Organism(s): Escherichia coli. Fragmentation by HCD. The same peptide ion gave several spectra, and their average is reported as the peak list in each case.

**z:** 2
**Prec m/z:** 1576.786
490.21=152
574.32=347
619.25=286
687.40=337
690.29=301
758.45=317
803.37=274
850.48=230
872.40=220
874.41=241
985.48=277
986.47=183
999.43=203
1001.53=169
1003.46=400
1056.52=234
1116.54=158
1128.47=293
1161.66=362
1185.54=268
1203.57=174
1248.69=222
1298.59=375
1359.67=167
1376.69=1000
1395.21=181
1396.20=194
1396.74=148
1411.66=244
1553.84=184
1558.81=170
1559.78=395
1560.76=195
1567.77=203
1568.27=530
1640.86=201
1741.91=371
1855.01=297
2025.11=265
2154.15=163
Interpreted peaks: y8 850.48 | y11 1161.66 | y12 1248.69 | y15 1553.84 | y16 1640.86 | y17 1741.91 | y18 1855.01 | y20 2025.11 | y21 2154.15 | y27++ 1395.21 | b9 999.43 | b10 1128.47 | b13 1411.66 | prec-H2O++ 1567.77 | prec-NH3++ 1568.27
Suggested sequence: FTDAQGNQHEGIITSGTFSPTLGYSIALAR, probability 90%
Formula: C139H214N38O46
Protein's organism: Escherichia coli